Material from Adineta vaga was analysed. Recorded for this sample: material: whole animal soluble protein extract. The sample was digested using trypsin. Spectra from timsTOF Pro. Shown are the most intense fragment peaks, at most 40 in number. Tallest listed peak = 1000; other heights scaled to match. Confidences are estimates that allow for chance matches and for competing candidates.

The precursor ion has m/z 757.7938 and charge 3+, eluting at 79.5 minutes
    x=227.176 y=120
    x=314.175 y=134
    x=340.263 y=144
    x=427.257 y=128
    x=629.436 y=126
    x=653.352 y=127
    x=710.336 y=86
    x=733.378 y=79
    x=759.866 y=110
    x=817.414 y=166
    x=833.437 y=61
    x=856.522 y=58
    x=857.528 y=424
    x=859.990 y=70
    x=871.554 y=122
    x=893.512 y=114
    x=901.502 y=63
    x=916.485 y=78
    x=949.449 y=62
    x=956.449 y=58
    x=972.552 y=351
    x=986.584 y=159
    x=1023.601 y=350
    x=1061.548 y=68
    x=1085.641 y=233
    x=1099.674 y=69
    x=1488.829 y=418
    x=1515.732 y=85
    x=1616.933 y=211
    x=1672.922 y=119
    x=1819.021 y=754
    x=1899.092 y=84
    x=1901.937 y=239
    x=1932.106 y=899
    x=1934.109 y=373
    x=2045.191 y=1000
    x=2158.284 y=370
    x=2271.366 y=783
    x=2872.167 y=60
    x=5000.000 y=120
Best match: LLIITTKPYEIDEIKQILK
Estimated confidence: near certain
Modified residues: none
Molecular formula: C107H183N23O30
Theoretical neutral mass: 2270.3501 Da
Error: +4.2 ppm
Matched intensity: 59%
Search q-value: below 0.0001
Assigned peaks: y5 629.436 | y7 871.554 | y8 986.584 | y9 1099.674 | y12 1488.829 | y13 1616.933 | y15 1819.021 | y16 1932.106 | y17 2045.191 | y18 2158.284 | b2 227.176 | b3 340.263 | b16 1899.092 | y15-17^2 901.502 | p 2271.366